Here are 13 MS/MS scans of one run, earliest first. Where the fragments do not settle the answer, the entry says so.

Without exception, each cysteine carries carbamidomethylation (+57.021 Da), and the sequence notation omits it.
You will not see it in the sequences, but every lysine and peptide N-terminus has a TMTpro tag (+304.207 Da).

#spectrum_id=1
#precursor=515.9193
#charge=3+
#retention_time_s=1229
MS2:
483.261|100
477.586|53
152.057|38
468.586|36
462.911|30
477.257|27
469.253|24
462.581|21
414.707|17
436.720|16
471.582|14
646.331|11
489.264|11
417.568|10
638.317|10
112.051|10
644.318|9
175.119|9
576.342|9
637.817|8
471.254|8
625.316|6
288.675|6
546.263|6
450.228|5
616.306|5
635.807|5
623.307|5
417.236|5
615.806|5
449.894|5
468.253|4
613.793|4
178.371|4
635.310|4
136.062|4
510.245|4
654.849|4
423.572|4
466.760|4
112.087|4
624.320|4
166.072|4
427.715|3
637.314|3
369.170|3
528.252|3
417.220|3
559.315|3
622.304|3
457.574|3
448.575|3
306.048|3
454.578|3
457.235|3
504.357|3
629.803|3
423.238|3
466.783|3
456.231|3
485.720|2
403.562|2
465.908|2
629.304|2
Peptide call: RDTS(+79.97)RENQR (confidence 0.55) or RDT(+79.97)SRENQR (confidence 0.40)
Localization is not certain.
Protein: MKIAA3013 protein (Scaf11, Q6ZPE9) | Precursor neutral mass: 1544.736 Da
Peak annotations (top candidate): imm R-17 112.087; y1 175.119; b2^2+ 288.675; y3 417.220; y7-98^2+ 436.720; p-98^3+ 483.261; p-17^3+ 510.245; y4-18 528.252; y4 546.263; b2-17 559.315; b2 576.342

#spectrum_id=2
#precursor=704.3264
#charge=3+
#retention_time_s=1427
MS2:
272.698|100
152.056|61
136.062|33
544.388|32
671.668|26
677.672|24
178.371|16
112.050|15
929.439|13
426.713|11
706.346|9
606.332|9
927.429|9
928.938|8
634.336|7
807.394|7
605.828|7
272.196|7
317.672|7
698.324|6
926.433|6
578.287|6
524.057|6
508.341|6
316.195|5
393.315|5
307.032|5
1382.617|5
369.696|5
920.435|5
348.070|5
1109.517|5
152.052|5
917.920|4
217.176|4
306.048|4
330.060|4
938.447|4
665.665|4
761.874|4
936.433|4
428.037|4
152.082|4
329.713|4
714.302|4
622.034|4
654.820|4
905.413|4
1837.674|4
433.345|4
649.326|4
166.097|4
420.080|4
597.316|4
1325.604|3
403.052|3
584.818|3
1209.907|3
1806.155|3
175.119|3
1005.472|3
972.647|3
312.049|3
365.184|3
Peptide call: S(+79.97)RTGSESSQTGASATSGR (confidence 0.70) or SRT(+79.97)GSESSQTGASATSGR (confidence 0.25)
Localization is not certain.
Protein: Eukaryotic translation initiation factor 4B (Eif4b, Q8BGD9) | Precursor neutral mass: 2109.957 Da
Peak annotations (top candidate): y1 175.119; b3-98^2+ 316.195; b3^2+ 365.184; y6 578.287; y7 649.326; p-98^3+ 671.668; p-18^3+ 698.324; y8 706.346; b13-98^2+ 761.874; y9 807.394; y12 1109.517; y14 1325.604; y15 1382.617

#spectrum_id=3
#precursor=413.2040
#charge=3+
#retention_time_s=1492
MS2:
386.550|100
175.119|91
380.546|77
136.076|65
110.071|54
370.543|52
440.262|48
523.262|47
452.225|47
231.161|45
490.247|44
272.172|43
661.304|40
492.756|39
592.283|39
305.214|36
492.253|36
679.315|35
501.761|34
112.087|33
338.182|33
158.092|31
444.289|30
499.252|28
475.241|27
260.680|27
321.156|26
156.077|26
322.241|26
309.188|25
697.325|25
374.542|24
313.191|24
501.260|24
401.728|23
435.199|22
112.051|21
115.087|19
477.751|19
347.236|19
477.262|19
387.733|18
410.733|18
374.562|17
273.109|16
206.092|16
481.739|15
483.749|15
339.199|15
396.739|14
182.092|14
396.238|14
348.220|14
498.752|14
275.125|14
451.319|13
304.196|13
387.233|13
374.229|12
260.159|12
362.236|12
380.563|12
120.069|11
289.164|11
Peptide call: RSS(+79.97)ANYR (confidence 0.70) or RS(+79.97)SANYR (confidence 0.25)
Localization is not certain.
Protein: Troponin I, cardiac muscle (Tnni3, P48787) | Precursor neutral mass: 1236.590 Da
Peak annotations (top candidate): imm R-17 112.087; imm Y 136.076; y1-17 158.092; y1 175.119; b1^2+ 231.161; whole tag 305.214; b3-98^2+ 309.188; y2-17 321.156; y2 338.182; p-98^3+ 380.546; b5-98^2+ 401.728; y3-17 435.199; y3 452.225; y4 523.262; y5-98 592.283; y6-98 679.315

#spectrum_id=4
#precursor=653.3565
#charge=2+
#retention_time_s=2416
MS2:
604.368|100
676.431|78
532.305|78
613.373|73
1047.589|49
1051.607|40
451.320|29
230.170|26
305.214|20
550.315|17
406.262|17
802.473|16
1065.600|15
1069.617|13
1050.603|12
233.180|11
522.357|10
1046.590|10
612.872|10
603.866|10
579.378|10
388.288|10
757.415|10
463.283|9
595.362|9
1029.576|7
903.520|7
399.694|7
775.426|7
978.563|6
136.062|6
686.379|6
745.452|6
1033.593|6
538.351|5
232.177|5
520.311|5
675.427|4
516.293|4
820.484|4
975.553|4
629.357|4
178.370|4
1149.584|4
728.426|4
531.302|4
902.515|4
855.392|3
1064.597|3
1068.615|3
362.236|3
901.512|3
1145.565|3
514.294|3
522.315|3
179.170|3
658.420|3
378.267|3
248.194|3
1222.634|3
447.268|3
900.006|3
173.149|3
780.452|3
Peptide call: TGS(+79.97)PGAK (confidence 0.99)
Bonds covered: 6 of 6 | Precursor neutral mass: 1304.698 Da | Residues the ladder does not order: none
Peak annotations: whole tag 305.214; a1 378.267; b1 406.262; y1 451.320; b2 463.283; y2 522.357; b3-98 532.305; y3 579.378; p-98^2+ 604.368; b4-98 629.357; y4-18 658.420; y4 676.431; b5-98 686.379; y5-98 745.452; b6-98 757.415; y6-98 802.473; b6 855.392

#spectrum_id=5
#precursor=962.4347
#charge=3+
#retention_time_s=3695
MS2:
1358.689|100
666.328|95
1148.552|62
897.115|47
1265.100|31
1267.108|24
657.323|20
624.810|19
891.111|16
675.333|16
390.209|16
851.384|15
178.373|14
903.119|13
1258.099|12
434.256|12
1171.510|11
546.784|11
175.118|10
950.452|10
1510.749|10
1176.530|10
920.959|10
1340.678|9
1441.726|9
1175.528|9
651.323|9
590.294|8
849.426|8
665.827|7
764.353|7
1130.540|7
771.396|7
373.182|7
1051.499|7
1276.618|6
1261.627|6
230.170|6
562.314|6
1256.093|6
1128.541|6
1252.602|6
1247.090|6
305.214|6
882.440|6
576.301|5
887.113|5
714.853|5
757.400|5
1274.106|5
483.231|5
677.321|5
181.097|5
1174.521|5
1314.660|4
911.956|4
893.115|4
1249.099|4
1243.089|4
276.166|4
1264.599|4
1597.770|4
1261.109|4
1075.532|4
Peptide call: EQGTESRSS(+79.97)T(+79.97)PLPTVSSSAENTR (confidence 0.60) or EQGTESRS(+79.97)ST(+79.97)PLPTVSSSAENTR (confidence 0.30) or EQGTES(+79.97)RSST(+79.97)PLPTVSSSAENTR (confidence 0.05)
Localization is not certain.
Protein: Lamina-associated polypeptide 2, isoforms alpha/zeta (Tmpo, Q61033) | Precursor neutral mass: 2884.282 Da
Peak annotations (top candidate): y1 175.118; y2 276.166; whole tag 305.214; y3-17 373.182; y3 390.209; b1 434.256; b7^2+ 546.784; b2 562.314; y5 590.294; b9-98^2+ 624.810; y6 677.321; y7 764.353; b5 849.426; y8 851.384; y9 950.452; y10 1051.499; b7-17 1075.532; y11-18 1130.540; y11 1148.552; y12 1261.627; y13-18 1340.678; y13 1358.689; y14-98 1441.726

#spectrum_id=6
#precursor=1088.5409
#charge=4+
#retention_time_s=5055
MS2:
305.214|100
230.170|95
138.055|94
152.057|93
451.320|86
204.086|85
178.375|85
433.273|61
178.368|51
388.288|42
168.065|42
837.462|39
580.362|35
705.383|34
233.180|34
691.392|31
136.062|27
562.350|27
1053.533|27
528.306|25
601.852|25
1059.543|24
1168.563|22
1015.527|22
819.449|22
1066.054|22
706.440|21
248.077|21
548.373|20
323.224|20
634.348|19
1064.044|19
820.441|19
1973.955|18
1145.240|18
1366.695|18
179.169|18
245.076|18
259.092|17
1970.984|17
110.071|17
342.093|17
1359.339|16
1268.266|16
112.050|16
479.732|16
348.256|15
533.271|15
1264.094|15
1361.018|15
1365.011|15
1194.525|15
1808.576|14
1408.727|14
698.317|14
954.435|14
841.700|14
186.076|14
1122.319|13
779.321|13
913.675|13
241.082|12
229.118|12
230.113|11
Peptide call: QSNAS(+79.97)SDVEVEEKETNVSKEDTDQEEK (confidence 0.50) or QSNASS(+79.97)DVEVEEKETNVSKEDTDQEEK (confidence 0.40)
Localization is not certain.
Protein: PC4 and SFRS1-interacting protein (Psip1, Q99JF8) | Precursor neutral mass: 4350.134 Da
Peak annotations (top candidate): whole tag 305.214; b1 433.273; y1 451.320; y2-18 562.350; y2 580.362; b3 634.348; y3-18 691.392; b4 705.383; y4-18 819.449; y4-17 820.441; y4 837.462; y12^2+ 1015.527; y6 1053.533; p-98^4+ 1064.044; y13^2+ 1066.054; y7 1168.563

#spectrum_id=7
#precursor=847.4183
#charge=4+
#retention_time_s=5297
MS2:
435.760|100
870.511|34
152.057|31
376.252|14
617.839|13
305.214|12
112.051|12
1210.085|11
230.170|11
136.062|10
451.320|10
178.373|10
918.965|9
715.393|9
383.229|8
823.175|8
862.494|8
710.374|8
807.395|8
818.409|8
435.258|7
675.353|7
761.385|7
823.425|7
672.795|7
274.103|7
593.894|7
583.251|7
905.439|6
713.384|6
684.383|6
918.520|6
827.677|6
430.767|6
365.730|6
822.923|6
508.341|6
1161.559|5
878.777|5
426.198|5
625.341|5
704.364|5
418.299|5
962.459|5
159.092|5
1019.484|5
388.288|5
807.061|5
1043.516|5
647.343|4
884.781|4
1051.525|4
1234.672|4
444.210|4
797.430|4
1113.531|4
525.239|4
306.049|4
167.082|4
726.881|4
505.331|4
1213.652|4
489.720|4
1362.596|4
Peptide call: APTRGT(+79.97)PPWSDGLTTDDSERPQEGK (confidence 0.90)
Bonds covered: 11 of 24 | Protein: Rab-like protein 6 (Rabl6, Q5U3K5) | Precursor neutral mass: 3385.644 Da | Residues the ladder does not order: P2-R4, G5-T6, P8-D11, G12-D16, S18-R20, Q22-E23
Peak annotations: imm W 159.092; whole tag 305.214; b4^2+ 365.730; b1 376.252; y4^2+ 383.229; b6-98^2+ 435.760; y1 451.320; y2 508.341; int PPWSD 583.251; y8^2+ 617.839; y9^2+ 675.353; b11-98^2+ 726.881; y19^3+ 807.061; y19^3+ M+1 807.395; p-98^4+ 822.923; p-98^4+ M+1 823.175; p-98^4+ M+2 823.425; y5 862.494; b6-98 870.511; y14^2+ 918.965; b16^2+ 1019.484; y18^2+ 1161.559; y19^2+ 1210.085; y8 1234.672

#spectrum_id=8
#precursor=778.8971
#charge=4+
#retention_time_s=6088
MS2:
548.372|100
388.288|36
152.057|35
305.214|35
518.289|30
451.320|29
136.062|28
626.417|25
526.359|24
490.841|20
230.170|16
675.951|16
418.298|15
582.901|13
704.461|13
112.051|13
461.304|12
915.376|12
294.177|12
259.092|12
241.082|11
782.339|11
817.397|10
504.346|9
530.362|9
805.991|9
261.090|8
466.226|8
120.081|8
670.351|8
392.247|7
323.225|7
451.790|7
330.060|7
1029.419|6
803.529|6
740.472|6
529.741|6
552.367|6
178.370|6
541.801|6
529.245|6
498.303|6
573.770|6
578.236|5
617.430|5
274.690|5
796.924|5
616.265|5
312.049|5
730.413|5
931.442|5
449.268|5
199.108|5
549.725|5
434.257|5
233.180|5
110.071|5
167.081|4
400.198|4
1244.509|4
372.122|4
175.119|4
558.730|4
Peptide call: SGS(+79.97)PSDNSGAEEMEVSLAKPK (confidence 0.99)
Bonds covered: 15 of 20 | Protein: RAC-alpha serine/threonine-protein kinase (Akt1, P31750) | Precursor neutral mass: 3111.559 Da | Residues the ladder does not order: P4-D6, S8-A10
Peak annotations: int EE-18 241.082; int EE 259.092; int EM 261.090; y2^2+ 274.690; whole tag 305.214; b1 392.247; b2 449.268; y1 451.320; y3^2+ 490.841; int AK 504.346; b3-98 518.289; y4^2+ 526.359; y2-18 530.362; y2 548.372; y5^2+ 582.901; b3 616.265; int LAK 617.430; y6^2+ 626.417; y7^2+ 675.951; int SLAK 704.461; y8^2+ 740.472; b5-18 782.339; y9^2+ 805.991; b6-98 817.397; b6 915.376; b7-98 931.442; b7 1029.419; b10 1244.509

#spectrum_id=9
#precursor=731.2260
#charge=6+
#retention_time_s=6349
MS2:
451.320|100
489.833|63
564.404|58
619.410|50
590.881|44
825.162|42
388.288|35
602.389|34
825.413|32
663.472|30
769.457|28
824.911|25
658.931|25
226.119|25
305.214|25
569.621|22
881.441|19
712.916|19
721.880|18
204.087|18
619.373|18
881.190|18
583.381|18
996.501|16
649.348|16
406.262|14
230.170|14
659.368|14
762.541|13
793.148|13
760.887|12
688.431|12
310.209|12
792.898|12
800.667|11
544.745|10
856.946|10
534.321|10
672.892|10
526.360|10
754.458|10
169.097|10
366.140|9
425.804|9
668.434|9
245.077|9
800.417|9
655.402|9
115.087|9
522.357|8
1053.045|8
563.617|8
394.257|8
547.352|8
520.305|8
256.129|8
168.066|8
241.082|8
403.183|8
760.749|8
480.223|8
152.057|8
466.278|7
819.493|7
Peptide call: KIQPQLPDEDGNHS(+79.97)DKEDEQPQVVVLK (confidence 0.90)
Bonds covered: 8 of 26 | Protein: Uncharacterized protein KIAA1143 homolog (Q8K039) | Precursor neutral mass: 4381.312 Da | Residues the ladder does not order: K1-I2, P4-Q5, P7-V23
Peak annotations: whole tag 305.214; b2^2+ 425.804; y1 451.320; b3^2+ 489.833; y2 564.404; b5^2+ 602.389; b6^2+ 658.931; y3 663.472; y4 762.541

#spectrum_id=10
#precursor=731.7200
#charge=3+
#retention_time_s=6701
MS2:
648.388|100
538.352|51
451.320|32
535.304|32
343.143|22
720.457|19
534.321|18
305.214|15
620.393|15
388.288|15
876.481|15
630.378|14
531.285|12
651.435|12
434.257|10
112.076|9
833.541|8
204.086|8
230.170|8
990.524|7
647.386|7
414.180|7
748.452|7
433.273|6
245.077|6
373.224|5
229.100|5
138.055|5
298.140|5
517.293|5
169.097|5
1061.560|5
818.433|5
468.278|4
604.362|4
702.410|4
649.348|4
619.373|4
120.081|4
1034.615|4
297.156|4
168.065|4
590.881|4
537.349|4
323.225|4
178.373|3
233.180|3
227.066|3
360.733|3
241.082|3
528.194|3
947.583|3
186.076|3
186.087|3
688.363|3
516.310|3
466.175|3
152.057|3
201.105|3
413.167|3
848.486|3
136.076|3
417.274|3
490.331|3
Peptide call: ETIPMNASNLS(+79.97)LSK (confidence 0.99)
Bonds covered: 10 of 13 | Protein: Tumor necrosis factor receptor superfamily member 6 (Fas, P25446) | Precursor neutral mass: 2192.138 Da | Residues the ladder does not order: P4-M5, S8-L10
Peak annotations: int NA 186.087; int PM-28 201.105; int PM 229.100; whole tag 305.214; int PMN 343.143; y4-98^2+ 360.733; int PMNA 414.180; y5-98^2+ 417.274; b1 434.257; y1 451.320; b2-18 517.293; b2 535.304; y2 538.352; a3 620.393; b3-18 630.378; b3 648.388; y3 651.435; y4-98 720.457; y4 818.433; y5-98 833.541; a5 848.486; b5 876.481; y6-98 947.583; b6 990.524; y7-98 1034.615; b7 1061.560

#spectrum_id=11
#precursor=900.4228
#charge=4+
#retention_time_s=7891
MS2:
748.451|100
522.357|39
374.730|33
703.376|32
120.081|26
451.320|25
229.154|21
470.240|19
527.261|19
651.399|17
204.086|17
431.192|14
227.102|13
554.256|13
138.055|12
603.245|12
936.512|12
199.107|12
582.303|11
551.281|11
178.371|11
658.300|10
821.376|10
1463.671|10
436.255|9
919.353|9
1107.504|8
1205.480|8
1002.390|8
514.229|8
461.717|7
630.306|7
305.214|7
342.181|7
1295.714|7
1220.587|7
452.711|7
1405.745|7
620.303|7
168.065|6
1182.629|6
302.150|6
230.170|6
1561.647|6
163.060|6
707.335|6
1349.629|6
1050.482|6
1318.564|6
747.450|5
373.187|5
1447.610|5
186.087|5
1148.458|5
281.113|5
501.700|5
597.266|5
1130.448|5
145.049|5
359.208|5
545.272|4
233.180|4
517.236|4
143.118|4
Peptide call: MDS(+79.97)SNTQGIENPGFETTPPFQGMPEAK (confidence 0.75) or MDSS(+79.97)NTQGIENPGFETTPPFQGMPEAK (confidence 0.25)
Localization is not certain.
Protein: V-set immunoregulatory receptor (Vsir, A0A171EBK7) | Precursor neutral mass: 3597.662 Da
Peak annotations (top candidate): imm F 120.081; int QG 186.087; int TP 199.107; int PE 227.102; int PGF 302.150; whole tag 305.214; int PPF 342.181; int PFQ 373.187; y4^2+ 374.730; int PGFE 431.192; b1 436.255; y1 451.320; int PPFQ 470.240; y2 522.357; int PPFQG 527.261; b2 551.281; b3-98 620.303; y3 651.399; int PPFQGM 658.300; y10^2+ 703.376; b4-98 707.335; y4 748.451; b5-98 821.376; b5 919.353; y6 936.512; b6-18 1002.390; b7-98 1050.482; b8-98 1107.504; b7-18 1130.448; b7 1148.458; b8 1205.480; b9-98 1220.587; b9 1318.564; b10-98 1349.629; y10 1405.745; b10 1447.610; b11-98 1463.671; b11 1561.647

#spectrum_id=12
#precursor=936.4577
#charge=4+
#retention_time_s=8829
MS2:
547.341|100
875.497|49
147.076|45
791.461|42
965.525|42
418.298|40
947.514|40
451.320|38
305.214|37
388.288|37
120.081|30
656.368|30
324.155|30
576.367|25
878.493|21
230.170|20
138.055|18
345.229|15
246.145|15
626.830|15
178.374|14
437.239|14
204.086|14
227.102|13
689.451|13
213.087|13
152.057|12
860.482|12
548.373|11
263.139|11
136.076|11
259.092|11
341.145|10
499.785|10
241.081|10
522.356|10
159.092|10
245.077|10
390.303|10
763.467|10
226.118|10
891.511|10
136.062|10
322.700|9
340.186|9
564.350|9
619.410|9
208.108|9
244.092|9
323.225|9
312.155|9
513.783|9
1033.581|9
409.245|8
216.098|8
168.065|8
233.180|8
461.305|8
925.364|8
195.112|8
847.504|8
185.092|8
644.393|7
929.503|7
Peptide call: IEPFSSPPELPDVMKPQDS(+79.97)GGSANEQAVQ (confidence 0.35) or IEPFSSPPELPDVMKPQDSGGS(+79.97)ANEQAVQ (confidence 0.30) or IEPFSS(+79.97)PPELPDVMKPQDSGGSANEQAVQ (confidence 0.25)
Localization is not certain.
Protein: Elongin-B (Elob, P62869) | Precursor neutral mass: 3741.802 Da
Peak annotations (top candidate): imm F 120.081; y1 147.076; int GSA 216.098; y2 246.145; whole tag 305.214; int PDV 312.155; int PPE 324.155; int PEL 340.186; int PQD 341.145; a1 390.303; b1 418.298; int PPEL 437.239; b2 547.341; b3 644.393; a4 763.467; b4 791.461; b5-18 860.482; int PDVMK 875.497; b5 878.493; b6-18 947.514; b6 965.525

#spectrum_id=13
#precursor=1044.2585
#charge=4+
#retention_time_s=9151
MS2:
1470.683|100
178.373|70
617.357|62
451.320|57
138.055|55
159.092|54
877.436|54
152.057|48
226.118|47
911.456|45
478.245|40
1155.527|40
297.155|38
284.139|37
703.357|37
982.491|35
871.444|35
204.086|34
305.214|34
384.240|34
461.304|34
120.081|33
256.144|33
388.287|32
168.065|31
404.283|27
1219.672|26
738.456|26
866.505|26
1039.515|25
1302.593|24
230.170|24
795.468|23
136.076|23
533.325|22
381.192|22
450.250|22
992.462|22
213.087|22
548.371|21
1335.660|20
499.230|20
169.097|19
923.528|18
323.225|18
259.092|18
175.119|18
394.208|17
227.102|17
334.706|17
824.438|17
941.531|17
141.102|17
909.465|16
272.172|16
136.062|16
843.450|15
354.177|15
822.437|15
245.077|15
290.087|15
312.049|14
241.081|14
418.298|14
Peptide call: GVSS(+79.97)PVAGPAQPPPWPQPAPWSQPAFYDSSEQIASR (confidence 0.70) or GVS(+79.97)SPVAGPAQPPPWPQPAPWSQPAFYDSSEQIASR (confidence 0.20)
Localization is not certain.
Protein: Synaptopodin-2 (Synpo2, Q91YE8) | Precursor neutral mass: 4173.005 Da
Peak annotations (top candidate): imm F 120.081; imm Y 136.076; imm W 159.092; y1 175.119; int AGP 226.118; int PAQ 297.155; whole tag 305.214; int GPAQ 354.177; int PPW 381.192; int PAQP 394.208; b2 461.304; int PPPW 478.245; int PWSQ 499.230; b4-98 617.357; int PPPWPQ 703.357; y8 877.436; b6 911.456; b8-98 941.531; b7 982.491; y9 992.462; b8 1039.515; y10 1155.527; y11 1302.593; b11 1335.660; y13 1470.683

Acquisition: The sample material stems from Mus musculus. Mouse pancreas tissue from a KRAS G12D PanIN model was analysed to study the role of BCKDK and BCKDH complex loss in pancreatic neoplasia. Phosphopeptides were enriched and quantified with TMT 16-plex labelling. The sample: material: pancreas tissue; extract: phosphopeptide enrichment (Fe-NTA). Protease: trypsin. Recorded with HCD fragmentation (instrument: Orbitrap Fusion Lumos).